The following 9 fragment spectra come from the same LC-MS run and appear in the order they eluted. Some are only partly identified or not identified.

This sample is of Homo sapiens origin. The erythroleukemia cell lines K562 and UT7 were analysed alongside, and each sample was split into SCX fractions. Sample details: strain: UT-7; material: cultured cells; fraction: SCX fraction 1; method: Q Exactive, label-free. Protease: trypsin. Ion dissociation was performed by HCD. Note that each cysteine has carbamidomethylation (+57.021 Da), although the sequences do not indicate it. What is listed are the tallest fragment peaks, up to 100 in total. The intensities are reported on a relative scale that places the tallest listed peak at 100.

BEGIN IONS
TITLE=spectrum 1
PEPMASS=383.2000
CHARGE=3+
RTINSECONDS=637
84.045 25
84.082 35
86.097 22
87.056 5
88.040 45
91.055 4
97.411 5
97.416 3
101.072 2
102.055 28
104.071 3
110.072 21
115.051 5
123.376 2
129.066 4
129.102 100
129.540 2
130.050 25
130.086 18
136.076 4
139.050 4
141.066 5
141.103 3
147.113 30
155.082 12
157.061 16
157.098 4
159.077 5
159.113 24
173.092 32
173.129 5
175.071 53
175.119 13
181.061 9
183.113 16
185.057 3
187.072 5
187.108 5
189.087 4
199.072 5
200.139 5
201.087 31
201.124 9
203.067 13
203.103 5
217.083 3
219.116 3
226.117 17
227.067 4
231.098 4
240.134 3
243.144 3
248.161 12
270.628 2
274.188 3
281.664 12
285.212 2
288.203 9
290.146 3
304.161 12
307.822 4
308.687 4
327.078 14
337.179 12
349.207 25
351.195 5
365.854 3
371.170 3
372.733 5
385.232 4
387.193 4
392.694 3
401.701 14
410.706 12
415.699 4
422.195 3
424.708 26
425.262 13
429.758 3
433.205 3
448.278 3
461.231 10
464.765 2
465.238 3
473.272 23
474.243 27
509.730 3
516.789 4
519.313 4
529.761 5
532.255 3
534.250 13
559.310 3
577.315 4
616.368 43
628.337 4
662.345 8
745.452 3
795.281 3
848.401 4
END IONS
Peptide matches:
1. N[Deamidated]SSNKPAVTTK 90%
Chemical formula: C47H82N14O19
Marked peaks:
mz,ion
129.102,y1-H2O
175.071,a2
88.040,a1
616.368,y6
84.082,imm. K-NH3
147.113,y1
349.207,y3
473.272,y9(2+)
130.086,y1-NH3
203.067,b2
248.161,y2
372.733,y7(2+)
87.056,imm. N
308.687,y6(2+)
519.313,y5
516.789,y10(2+)
448.278,y4
429.758,y8(2+)
185.057,b2-H2O
464.765,y9-NH3(2+)

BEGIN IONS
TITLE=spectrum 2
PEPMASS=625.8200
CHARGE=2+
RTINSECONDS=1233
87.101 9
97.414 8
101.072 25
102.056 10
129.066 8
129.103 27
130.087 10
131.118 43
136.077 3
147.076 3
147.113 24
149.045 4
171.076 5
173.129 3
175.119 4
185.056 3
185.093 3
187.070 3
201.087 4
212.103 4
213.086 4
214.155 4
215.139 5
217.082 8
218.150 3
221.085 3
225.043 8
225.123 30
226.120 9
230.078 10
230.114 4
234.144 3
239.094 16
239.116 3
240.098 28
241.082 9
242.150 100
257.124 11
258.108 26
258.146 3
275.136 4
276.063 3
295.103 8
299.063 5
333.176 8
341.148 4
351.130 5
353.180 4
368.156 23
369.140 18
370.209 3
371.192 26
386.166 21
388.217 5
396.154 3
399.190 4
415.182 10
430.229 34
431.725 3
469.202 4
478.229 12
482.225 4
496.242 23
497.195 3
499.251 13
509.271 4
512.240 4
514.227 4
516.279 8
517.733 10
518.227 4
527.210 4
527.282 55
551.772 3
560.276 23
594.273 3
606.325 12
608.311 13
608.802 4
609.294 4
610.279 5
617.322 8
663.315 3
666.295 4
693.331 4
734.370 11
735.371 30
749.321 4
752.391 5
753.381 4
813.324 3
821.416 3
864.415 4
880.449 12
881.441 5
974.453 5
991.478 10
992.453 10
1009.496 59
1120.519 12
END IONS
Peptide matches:
1. IQQ[Deamidated]QQPPPGEK 60%
2. IQQQ[Deamidated]QPPPGEK 35%
The peaks do not settle the modification site.
Marked peaks (first sequence):
mz,ion
242.150,b2
1009.496,y9
527.282,y5
430.229,y4
735.371,y7-NH3
225.123,b2-NH3
129.103,y1-H2O
258.108,internal-QQ[Deamidated]
371.192,b3
101.072,imm. Q
147.113,y1
496.242,y9-H2O(2+)
560.276,y10-H2O(2+)
386.166,internal-QQ[Deamidated]Q
499.251,b4
1120.519,y10-NH3
880.449,y8
606.325,y6-H2O
478.229,internal-PPPGE
257.124,internal-QQ
130.087,y1-NH3
102.056,imm. E
991.478,y9-H2O
226.120,internal-QP
333.176,y3
610.279,b5-NH3
752.391,y7
509.271,y5-H2O
230.114,internal-QQ[Deamidated]-CO
214.155,a2
514.227,internal-QQ[Deamidated]QQ
353.180,b3-H2O
609.294,b5-H2O
482.225,b4-NH3
187.070,internal-GE
258.146,y2-H2O
431.725,y8-H2O(2+)
821.416,b7

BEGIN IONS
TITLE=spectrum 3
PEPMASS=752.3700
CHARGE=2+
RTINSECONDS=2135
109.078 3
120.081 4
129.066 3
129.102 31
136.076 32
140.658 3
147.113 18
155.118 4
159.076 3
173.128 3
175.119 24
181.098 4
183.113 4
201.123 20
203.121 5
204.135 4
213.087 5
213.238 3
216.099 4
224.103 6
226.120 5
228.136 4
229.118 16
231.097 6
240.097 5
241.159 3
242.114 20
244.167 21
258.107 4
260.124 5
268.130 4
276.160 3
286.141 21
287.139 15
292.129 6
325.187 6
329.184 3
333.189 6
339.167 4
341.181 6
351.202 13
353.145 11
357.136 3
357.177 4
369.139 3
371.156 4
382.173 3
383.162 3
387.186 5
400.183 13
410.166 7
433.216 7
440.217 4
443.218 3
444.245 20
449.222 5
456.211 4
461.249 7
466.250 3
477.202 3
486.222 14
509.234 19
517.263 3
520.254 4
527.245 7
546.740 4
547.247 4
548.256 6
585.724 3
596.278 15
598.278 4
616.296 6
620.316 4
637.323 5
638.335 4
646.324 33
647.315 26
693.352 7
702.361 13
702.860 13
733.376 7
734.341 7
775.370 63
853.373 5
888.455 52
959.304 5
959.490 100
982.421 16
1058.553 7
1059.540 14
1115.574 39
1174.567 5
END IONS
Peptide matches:
1. ASTEGVAIQ[Deamidated]GQQGTR 70%
2. ASTEGVAIQGQ[Deamidated]QGTR 30%
The peaks do not settle the modification site.
Marked peaks (first sequence):
mz,ion
959.490,y9
775.370,y7
888.455,y8
1115.574,y11
646.324,y6
175.119,y1
286.141,internal-EGV
242.114,b3-H2O
527.245,b6-H2O
1058.553,y10
461.249,y4
333.189,y3
616.296,b7
260.124,b3
387.186,internal-TEGV
371.156,b4-H2O
228.136,internal-GVA
598.278,b7-H2O
357.177,internal-EGVA
268.130,internal-EGV-H2O
159.076,b2

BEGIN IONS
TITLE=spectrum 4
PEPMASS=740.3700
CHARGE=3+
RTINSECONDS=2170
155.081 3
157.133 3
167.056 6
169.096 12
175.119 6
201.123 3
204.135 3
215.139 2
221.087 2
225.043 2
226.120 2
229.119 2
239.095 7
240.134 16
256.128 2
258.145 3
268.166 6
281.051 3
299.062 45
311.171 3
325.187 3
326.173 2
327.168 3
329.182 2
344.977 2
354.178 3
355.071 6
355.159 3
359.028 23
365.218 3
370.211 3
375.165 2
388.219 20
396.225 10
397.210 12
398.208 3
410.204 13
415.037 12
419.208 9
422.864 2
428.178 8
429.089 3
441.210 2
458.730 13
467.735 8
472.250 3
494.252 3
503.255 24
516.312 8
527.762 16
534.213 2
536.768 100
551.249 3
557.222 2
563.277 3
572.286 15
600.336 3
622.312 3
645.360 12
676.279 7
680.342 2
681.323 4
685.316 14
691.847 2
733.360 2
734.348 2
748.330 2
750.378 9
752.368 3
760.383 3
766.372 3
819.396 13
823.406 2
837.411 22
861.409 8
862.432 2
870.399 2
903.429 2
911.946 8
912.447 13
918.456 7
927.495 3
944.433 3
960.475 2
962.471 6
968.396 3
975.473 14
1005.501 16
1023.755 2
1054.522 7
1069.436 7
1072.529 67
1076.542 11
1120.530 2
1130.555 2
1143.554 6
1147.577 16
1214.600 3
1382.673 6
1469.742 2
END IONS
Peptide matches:
1. APVQPQ[Deamidated]QSPAAAPGGTDEKPSGK 40%
2. APVQ[Deamidated]PQQSPAAAPGGTDEKPSGK 40%
3. APVQPQQ[Deamidated]SPAAAPGGTDEKPSGK 15%
The peaks do not settle the modification site.
Marked peaks (first sequence):
mz,ion
536.768,y11(2+)
1072.529,y11
837.411,b8
388.219,y4
527.762,y11-H2O(2+)
1005.501,b10
1147.577,b12
240.134,internal-PAA
572.286,y12(2+)
975.473,y10
819.396,b8-H2O
912.447,y19(2+)
169.096,b2
645.360,y6
1076.542,b11
396.225,b4
750.378,b7
516.312,y5
428.178,internal-PGGTD
918.456,y9
1054.522,y11-H2O
268.166,b3
1143.554,y12
760.383,y7
155.081,internal-PG
563.277,y12-H2O(2+)
622.312,b6
325.187,internal-PVQ
258.145,internal-EK
204.135,y2
355.159,internal-QPQ[Deamidated]
327.168,internal-SPAA
1214.600,y13
311.171,internal-PAAA
370.211,y4-H2O
1130.555,b12-NH3
226.120,internal-QP
256.128,internal-SPA
733.360,b7-NH3
903.429,y19-H2O(2+)
1469.742,y16
557.222,internal-PGGTDE
691.847,y15(2+)

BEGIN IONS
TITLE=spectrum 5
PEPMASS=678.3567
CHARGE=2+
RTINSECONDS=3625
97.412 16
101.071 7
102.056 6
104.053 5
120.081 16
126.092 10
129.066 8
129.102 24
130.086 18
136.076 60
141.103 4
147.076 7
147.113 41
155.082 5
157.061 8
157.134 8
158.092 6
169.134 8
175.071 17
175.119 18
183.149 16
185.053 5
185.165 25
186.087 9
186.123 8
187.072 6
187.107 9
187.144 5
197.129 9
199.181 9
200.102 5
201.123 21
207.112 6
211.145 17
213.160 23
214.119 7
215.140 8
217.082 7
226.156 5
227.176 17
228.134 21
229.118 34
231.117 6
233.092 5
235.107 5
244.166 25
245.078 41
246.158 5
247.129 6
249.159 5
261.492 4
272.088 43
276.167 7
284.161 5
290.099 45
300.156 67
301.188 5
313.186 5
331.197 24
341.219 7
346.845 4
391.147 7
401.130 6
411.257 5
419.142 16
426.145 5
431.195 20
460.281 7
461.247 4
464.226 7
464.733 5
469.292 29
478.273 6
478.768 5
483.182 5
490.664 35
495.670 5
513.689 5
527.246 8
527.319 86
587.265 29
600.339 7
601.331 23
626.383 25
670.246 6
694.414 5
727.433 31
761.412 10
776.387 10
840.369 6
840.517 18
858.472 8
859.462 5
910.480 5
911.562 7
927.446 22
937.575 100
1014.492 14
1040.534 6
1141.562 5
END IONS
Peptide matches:
1. SSDQ[Deamidated]PLTVPVSPK 99%
Chemical formula: C59H98N14O22
Marked peaks:
mz,ion
937.575,y9
527.319,y5
290.099,b3
272.088,b3-H2O
147.113,y1
727.433,y7
469.292,y9(2+)
244.166,y2
626.383,y6
331.197,y3
129.102,y1-H2O
840.517,y8
130.086,y1-NH3
175.071,b2
419.142,b4
157.061,b2-H2O
460.281,y9-H2O(2+)
147.076,a2
391.147,a4
401.130,b4-H2O
284.161,internal-PVS
313.186,y3-H2O
226.156,y2-H2O

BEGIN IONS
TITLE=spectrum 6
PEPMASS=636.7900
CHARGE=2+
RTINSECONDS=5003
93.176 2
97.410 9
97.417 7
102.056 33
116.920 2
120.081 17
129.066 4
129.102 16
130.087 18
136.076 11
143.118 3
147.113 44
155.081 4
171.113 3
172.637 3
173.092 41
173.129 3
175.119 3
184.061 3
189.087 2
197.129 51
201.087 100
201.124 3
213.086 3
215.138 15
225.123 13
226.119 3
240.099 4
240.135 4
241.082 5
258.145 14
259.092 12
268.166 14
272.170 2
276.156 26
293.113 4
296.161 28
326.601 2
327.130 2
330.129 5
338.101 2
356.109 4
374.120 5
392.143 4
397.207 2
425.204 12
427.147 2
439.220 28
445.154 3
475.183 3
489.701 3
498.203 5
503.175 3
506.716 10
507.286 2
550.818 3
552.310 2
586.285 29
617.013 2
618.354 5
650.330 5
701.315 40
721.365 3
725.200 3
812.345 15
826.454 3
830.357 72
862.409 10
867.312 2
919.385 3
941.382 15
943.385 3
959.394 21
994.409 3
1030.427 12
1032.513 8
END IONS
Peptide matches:
1. QIAEEDFYEK picked at isotope +1 45%
2. Q[Deamidated]IAEEDFYEK 45%
The 1 Da shift has two readings: isotope or deamidation.
Marked peaks (first sequence):
mz,ion
201.087,internal-AE
830.357,y6
147.113,y1
173.092,internal-AE-CO
701.315,y5
102.056,imm. E
586.285,y4
296.161,b3-NH3
439.220,y3
276.156,y2
959.394,y7
130.087,y1-NH3
120.081,imm. F
129.102,y1-H2O
941.382,y7-H2O
812.345,y6-H2O
258.145,y2-H2O
225.123,b2-NH3
1030.427,y8
425.204,b4-NH3
259.092,internal-EE
136.076,imm. Y
506.716,y8-H2O(2+)
374.120,internal-EED
330.129,internal-AEE
241.082,internal-EE-H2O
293.113,internal-YE
392.143,internal-EDF
356.109,internal-EED-H2O
445.154,internal-AEED

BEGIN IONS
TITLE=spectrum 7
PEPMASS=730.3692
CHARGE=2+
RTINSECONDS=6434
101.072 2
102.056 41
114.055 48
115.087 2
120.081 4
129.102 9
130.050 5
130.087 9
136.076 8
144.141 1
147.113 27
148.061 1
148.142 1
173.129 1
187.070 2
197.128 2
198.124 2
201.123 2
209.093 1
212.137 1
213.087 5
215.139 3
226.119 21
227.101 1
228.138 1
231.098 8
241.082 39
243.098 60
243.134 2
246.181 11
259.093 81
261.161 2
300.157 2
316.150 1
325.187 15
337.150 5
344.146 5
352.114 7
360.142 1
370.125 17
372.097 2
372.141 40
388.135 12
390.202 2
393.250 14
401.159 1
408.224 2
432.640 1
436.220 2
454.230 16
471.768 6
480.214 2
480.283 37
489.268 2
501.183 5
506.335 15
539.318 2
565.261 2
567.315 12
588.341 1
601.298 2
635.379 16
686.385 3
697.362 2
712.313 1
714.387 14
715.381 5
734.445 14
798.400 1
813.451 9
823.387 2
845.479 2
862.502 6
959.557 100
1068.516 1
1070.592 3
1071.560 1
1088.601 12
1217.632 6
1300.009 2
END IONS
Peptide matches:
1. [Carbamyl]-AEEQPQVELFVK 85%
Chemical formula: C65H102N16O22
Marked peaks:
mz,ion
959.557,y8
102.056,imm. E
480.283,y8(2+)
147.113,y1
454.230,internal-PQVE
635.379,y5
506.335,y4
325.187,internal-PQV
714.387,internal-PQVELF
393.250,y3
734.445,y6
567.315,internal-PQVEL
246.181,y2
130.087,y1-NH3
129.102,y1-H2O
862.502,y7
471.768,y8-NH3(2+)
120.081,imm. F
1070.592,y9-NH3
101.072,imm. Q
489.268,internal-VELF
845.479,y7-NH3
390.202,internal-ELF

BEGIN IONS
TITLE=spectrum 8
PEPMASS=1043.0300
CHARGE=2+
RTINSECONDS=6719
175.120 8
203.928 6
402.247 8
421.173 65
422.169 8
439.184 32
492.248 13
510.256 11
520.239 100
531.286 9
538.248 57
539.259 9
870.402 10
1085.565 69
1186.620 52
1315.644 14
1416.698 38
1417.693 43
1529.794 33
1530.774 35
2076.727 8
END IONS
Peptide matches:
1. QPETVLTETPQDTIELNR picked at isotope +1 90%
Chemical formula: C88H146N24O34
Marked peaks:
mz,ion
1085.565,y9
538.248,b5-NH3
1186.620,y10
1417.693,y12+i
1416.698,y12
1529.794,y13
439.184,b4-NH3
1315.644,y11
531.286,y4
175.120,y1
402.247,y3

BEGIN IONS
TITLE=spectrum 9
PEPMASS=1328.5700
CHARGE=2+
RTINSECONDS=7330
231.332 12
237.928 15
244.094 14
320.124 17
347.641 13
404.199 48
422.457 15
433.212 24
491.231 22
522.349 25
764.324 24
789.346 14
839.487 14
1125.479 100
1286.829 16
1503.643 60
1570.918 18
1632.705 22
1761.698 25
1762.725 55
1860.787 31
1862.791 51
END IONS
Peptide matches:
1. YAQDFGLVEEACFPYTGTDSPCK picked at isotope +1 85%
2. YAQ[Deamidated]DFGLVEEACFPYTGTDSPCK 5%
The 1 Da shift has two readings: isotope or deamidation.
Chemical formula: C117H167N27O40S2
Marked peaks (first sequence):
mz,ion
1125.479,y10
1503.643,y13
404.199,y3
1860.787,y16
1761.698,y15
764.324,y7
433.212,internal-DFGL
491.231,y4
320.124,internal-DFG
244.094,internal-QD